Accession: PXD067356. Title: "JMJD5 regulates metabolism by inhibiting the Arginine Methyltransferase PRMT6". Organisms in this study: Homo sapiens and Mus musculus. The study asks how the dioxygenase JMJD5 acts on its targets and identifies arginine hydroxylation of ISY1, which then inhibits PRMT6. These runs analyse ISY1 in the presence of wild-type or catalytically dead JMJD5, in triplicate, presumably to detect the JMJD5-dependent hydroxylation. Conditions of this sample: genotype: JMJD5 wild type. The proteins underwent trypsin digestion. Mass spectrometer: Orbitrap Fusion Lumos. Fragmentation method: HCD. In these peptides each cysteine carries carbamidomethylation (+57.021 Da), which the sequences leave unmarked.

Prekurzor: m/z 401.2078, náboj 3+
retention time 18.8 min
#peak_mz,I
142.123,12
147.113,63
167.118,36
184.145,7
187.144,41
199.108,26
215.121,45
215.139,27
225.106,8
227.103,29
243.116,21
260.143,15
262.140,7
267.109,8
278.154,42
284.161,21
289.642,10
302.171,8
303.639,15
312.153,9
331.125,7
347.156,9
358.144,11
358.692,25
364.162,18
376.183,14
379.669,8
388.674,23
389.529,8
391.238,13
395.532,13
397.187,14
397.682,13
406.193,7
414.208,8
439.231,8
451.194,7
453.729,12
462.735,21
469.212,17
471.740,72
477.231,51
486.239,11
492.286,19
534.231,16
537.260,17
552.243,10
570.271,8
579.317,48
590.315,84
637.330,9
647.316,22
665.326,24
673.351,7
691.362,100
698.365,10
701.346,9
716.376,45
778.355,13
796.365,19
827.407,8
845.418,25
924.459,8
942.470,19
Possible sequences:
  KMPEHSTLMK (99%)
Modified residues: none
Chemical formula: C51H88N14O15S2
Calculated monoisotopic mass: 1200.5995 Da
Precursor error: +1.7 ppm
Share of listed intensity explained: 62%
Bond coverage: 9 of 9
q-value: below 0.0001
Observed mass: 1200.602 Da
Residues whose order the peaks leave open: none
Marked peaks: 147.113 (y1), 187.144 (int TL-CO), 199.108 (int PE-CO), 215.139 (int TL), 227.103 (int PE), 243.116 (b2-NH3), 260.143 (b2), 267.109 (int EH), 278.154 (y2), 284.161 (int STL-H2O), 302.171 (int STL), 303.639 (b5-NH3++), 312.153 (b5++), 347.156 (b6-NH3++), 358.144 (int MPE), 358.692 (y6++), 364.162 (int PEH), 391.238 (y3), 395.532 (parent-NH3+++), 397.187 (b7-H2O++), 397.682 (b7-NH3++), 406.193 (b7++), 414.208 (y7-H2O++), 439.231 (int HSTL), 451.194 (int PEHS), 453.729 (b8-H2O++), 462.735 (b8++), 469.212 (b4-NH3), 471.740 (y8++), 486.239 (b4), 492.286 (y4), 537.260 (y9++), 552.243 (int PEHST), 579.317 (y5), 665.326 (int PEHSTL), 698.365 (y6-H2O), 716.376 (y6), 827.407 (y7-H2O), 845.418 (y7), 924.459 (b8), 942.470 (y8)